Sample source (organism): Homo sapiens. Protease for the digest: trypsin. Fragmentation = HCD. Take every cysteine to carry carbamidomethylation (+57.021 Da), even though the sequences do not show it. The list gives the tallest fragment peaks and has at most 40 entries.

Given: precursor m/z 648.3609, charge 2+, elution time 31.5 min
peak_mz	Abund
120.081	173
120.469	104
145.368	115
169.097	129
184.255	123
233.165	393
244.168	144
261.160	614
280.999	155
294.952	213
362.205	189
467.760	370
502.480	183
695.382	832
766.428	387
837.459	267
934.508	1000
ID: IFTPAAPVHTNK, probability 0.98
Explained intensity: 81%; Backbone bonds with an ion: 6 of 11; Taxon: Homo sapiens; Precursor neutral mass: 1294.707 Da
Matched peaks: 120.08 (immonium F), 169.10 (int. PA), 233.17 (a2), 261.16 (b2), 362.21 (b3), 467.76 (b9++), 695.38 (y6), 766.43 (y7), 837.46 (y8), 934.51 (b9)